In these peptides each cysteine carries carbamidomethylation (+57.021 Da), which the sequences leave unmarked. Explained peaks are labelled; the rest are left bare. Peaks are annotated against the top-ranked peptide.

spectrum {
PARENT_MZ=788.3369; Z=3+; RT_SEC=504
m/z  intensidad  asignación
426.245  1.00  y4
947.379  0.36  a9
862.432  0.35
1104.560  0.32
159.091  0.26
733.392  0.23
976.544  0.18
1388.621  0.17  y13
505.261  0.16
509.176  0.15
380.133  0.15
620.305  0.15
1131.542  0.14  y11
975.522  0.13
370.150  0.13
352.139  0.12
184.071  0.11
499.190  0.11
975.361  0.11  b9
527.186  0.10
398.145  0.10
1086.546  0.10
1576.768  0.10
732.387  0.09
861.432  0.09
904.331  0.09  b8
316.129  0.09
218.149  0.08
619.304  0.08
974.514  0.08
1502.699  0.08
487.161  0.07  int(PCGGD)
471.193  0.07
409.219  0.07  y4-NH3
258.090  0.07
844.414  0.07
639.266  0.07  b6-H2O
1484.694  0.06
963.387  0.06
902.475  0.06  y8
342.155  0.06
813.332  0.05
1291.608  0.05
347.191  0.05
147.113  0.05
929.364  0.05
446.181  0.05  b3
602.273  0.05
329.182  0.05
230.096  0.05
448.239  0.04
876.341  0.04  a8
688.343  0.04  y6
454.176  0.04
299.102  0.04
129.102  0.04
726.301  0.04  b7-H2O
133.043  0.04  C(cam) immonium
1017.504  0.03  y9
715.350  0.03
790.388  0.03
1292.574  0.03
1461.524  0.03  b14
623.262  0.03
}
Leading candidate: ECRPGGSCAPCGGDLTFDPGPR, probability 90%
Modifications: only the fixed ones; Elemental formula: C95H147N31O34S3; Calculated monoisotopic mass: 2361.9889 Da; Observed mass: 2361.989 Da

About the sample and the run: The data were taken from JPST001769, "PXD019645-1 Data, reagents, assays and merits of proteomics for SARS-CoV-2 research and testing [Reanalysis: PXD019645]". Digested with trypsin. The instrument in this experiment was Orbitrap Fusion Lumos.